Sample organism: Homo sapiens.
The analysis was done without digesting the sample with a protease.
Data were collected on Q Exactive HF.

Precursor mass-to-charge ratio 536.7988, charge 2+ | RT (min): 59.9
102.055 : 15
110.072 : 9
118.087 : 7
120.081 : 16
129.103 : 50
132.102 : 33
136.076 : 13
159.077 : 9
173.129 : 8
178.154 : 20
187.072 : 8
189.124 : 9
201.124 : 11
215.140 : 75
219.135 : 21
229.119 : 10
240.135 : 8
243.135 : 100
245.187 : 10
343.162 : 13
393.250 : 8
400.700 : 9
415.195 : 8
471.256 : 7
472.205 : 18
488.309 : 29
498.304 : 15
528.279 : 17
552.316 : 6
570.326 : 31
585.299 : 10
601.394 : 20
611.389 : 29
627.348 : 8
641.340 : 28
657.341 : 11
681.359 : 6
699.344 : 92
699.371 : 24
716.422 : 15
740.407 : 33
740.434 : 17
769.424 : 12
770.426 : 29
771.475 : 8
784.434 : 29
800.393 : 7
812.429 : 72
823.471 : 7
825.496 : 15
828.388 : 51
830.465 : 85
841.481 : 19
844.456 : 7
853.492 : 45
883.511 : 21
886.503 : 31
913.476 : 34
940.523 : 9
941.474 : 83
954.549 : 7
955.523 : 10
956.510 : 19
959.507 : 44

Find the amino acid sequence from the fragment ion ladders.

The neutral mass of the precursor (m/z 536.7988, 2+) is 1071.583 Da.

Series: y; read from: C-terminus; start: water plus a proton (19.018):
y1 132.102: +113.084 = L/I
y? 488.309: +356.207 = a stretch of undetermined residues
y? 601.394: +113.085 = L/I
y? 716.422: +115.028 = D
y? 830.465: +114.043 = N
y? 959.507: +129.042 = E
Delta (MH+ - last y): 113.08 = L/I

Take a proton (1.007) as the start and read the b series from the N-terminus:
b2 243.135: +242.128 = a gap that fits E + L/I, or K + N (order open)
b4 472.205: +229.070 = a gap that fits D + N (order open)

Result: LENDL<gap 356.207>L, incomplete where a mass is shown. Any L could be I.

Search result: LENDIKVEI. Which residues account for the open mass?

- KVE: calculated 356.206, observed 356.207
Peptide mass: 1071.581 Da (calculated).

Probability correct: 99%
Peak identities: {"y(1)": 132.102, "y(4)": 488.309, "y(5)": 601.394, "y(6)": 716.422, "y(7)": 830.465, "y(8)": 959.507, "b(2)": 243.135, "b(4)": 472.205, "b(8)(2+)": 471.256, "a(2)": 215.140, "NDI internal": 343.162, "immonium E": 102.055}